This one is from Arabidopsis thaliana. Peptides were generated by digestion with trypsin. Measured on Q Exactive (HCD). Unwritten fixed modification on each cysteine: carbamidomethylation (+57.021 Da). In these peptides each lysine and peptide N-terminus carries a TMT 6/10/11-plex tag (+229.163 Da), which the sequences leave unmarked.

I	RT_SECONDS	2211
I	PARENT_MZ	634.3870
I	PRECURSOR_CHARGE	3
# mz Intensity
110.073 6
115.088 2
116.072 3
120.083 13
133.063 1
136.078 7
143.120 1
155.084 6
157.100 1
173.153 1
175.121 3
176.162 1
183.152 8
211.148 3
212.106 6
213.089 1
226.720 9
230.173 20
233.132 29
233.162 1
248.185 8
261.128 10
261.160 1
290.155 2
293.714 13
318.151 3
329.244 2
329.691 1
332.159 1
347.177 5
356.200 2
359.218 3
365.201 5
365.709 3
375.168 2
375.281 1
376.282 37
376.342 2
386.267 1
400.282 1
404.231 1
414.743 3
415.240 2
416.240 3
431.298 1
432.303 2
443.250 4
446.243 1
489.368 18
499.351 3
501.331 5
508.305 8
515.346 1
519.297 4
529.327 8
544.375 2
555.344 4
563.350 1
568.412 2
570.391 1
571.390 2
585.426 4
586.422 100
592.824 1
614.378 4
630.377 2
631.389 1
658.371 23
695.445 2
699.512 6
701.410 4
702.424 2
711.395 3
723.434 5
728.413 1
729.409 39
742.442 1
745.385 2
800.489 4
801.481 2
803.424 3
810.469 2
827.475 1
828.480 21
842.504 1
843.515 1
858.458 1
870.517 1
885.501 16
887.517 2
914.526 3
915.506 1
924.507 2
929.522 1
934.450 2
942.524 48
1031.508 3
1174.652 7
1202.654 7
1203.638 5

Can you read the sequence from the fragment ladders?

Precursor (3+) at m/z 634.3870: neutral mass 1900.139 Da.

The y ladder begins at 19.018 (water plus a proton) and is read from the C-terminus:
y1 376.282: +357.264 = K(+229.16)
y2 489.368: +113.086 = L/I
y3 586.422: +97.054 = P
y4 699.512: +113.090 = L/I
MH+ - last y ion: 1201.63 = a gap (residues unknown)

b ladder from the N-terminus, baseline proton = 1.007:
b1 359.218: +358.211 = E with the terminal +229.16
b2 416.240: +57.022 = G
b3 529.327: +113.087 = L/I
b4 658.371: +129.044 = E
b5 729.409: +71.038 = A
b6 828.480: +99.071 = V
b7 885.501: +57.021 = G
b8 942.524: +57.023 = G
b10 1202.654: +260.130 = a mass that would fit L/I + M(+15.99), or P + Y

That gives EGLEAVGG{260.130}LPLK; these steps do not settle the rest. I and L are not distinguished.

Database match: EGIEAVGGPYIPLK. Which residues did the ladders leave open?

The gap of 260.130 is PY, calculated 260.116.
Calculated mass 1900.108 Da; observed 1900.139 Da.

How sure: 99%
Annotated peaks: {"immonium Y": 136.078, "int(GP)": 155.084, "int(VG)": 157.100, "int(IP-CO)": 183.152, "int(IP)": 211.148, "int(GGP)": 212.106, "tag ion": 230.173, "int(PY-CO)": 233.132, "int(PY)": 261.128, "y3++": 293.714, "int(GPY)": 318.151, "b1": 359.218, "int(GGPY)": 375.168, "y1": 376.282, "b2": 416.240, "y2": 489.368, "a3": 501.331, "b3": 529.327, "y3-H2O": 568.412, "y3": 586.422, "a4": 630.377, "a4 iso1": 631.389, "b4": 658.371, "y4": 699.512, "a5": 701.410, "a5 iso1": 702.424, "b5-H2O": 711.395, "b5": 729.409, "a6": 800.489, "a6 iso1": 801.481, "b6-H2O": 810.469, "b6": 828.480, "b7": 885.501, "a8": 914.526, "b8-H2O": 924.507, "b8": 942.524, "a10": 1174.652, "b10": 1202.654, "b10 iso1": 1203.638}